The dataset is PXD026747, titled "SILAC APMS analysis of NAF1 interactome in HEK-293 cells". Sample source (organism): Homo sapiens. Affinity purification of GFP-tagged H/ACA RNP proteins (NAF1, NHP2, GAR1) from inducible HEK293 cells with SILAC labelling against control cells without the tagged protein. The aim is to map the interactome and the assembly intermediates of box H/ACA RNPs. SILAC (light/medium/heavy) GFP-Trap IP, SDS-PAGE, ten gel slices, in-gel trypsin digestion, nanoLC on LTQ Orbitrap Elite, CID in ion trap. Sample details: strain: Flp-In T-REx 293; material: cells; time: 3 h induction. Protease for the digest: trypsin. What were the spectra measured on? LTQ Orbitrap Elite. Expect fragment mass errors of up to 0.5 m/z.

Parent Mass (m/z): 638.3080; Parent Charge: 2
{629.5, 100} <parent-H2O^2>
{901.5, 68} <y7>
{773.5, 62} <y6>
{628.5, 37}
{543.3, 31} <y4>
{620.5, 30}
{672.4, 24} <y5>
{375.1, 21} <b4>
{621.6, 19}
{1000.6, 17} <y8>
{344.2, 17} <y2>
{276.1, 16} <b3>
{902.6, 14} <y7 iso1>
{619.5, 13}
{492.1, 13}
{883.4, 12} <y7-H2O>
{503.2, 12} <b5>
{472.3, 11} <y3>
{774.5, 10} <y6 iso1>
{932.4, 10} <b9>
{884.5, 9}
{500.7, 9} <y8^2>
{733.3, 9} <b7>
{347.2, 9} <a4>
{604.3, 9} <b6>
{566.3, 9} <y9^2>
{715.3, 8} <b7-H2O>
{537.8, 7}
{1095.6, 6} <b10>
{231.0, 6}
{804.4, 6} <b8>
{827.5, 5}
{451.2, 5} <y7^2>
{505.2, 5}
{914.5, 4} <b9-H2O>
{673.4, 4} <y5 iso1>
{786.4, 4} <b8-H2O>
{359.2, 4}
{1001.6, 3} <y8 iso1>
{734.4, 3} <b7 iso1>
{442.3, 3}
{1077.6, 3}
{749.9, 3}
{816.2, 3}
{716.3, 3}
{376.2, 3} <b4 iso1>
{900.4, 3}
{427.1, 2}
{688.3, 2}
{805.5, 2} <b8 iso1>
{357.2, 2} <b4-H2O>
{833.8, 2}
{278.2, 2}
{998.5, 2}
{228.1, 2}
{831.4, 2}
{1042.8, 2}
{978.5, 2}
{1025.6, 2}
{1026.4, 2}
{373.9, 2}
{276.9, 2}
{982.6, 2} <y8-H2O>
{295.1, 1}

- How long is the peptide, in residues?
  11 residues long.

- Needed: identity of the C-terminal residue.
  Arginine [R].

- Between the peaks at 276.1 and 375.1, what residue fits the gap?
  The gap is 99.0, which matches valine (V), residue mass 99.1.

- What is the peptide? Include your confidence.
  SGMVQTEAQYR(+6) (confidence 0.99)

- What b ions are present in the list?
  b3, b4, b5, b6, b7, b8, b9 and b10.